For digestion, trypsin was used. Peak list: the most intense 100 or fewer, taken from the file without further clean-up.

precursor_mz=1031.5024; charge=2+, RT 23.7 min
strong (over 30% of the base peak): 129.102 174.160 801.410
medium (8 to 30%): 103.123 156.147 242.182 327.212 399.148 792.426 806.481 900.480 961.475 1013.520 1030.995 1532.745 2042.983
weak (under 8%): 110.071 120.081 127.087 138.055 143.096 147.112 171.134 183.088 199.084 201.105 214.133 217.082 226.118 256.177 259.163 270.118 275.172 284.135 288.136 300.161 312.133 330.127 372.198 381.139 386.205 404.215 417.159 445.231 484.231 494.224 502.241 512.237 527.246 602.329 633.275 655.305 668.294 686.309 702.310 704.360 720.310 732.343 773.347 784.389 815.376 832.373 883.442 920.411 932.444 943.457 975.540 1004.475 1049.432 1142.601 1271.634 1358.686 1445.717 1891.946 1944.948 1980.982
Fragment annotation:
147.11,y1+ +K
275.17,y2+ +Q
404.22,y3+ +E
704.36,y6+ +NSV
801.41,y7+ +P
900.48,y8+ +V
1142.60,y10+ +EI
1271.63,y11+ +E
1358.69,y12+ +S
1445.72,y13+ +S
1532.75,y14+ +S
330.13,b3+ +EAE
417.16,b4+ +S
1049.43,b10+
129.10,y1-H2O+
386.21,y3-H2O+
784.39,y7-NH3+
883.44,y8-NH3+
399.15,b4-H2O+
512.24,b5-H2O+
686.31,b7-H2O+
773.35,b8-H2O+
527.25,internal PNSVE
655.31,internal PNSVEQ
Best hit: EAESISSSEEIVPNSVEQK - probable, 90%
PTMs: none | Formula: C85H140N22O37 | Theoretical neutral mass: 2060.9750 Da | Precursor mass error: +7.4 ppm | Bonds covered: 14 of 18 | Measured neutral mass: 2060.990 Da | Termini: one end was not made by the enzyme | Order not shown by the fragments: E1-E3, N14-V16